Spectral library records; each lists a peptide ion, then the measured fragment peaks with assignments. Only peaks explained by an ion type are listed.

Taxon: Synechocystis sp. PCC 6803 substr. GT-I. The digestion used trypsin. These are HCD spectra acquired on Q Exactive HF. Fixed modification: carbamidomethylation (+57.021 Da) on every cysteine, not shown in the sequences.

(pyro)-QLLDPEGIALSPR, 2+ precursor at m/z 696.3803
175.119 10 y1
185.092 4 int(SP)
197.129 6 a2
199.108 16 int(PE-CO)
213.087 6 int(DP)
227.103 36 int(PE)
229.119 27 int(LD)
255.146 5 y2-NH3
272.172 20 y2
284.124 36 int(PEG)
310.213 6 a3
338.207 19 b3
342.130 5 int(DPE)
359.204 46 y3
369.214 17 int(ALSP)
397.208 13 int(PEGI)
399.152 7 int(DPEG)
453.235 15 b4
461.262 8 y9-H2O²⁺
468.245 7 int(PEGIA)
470.267 56 y9²⁺
472.288 18 y4
543.325 80 y5
550.288 7 b5
656.408 9 y6
679.329 6 b6
713.431 69 y7
736.350 10 b7
842.472 21 y8
939.526 100 y9
1054.553 8 y10
Chance of being right: 99%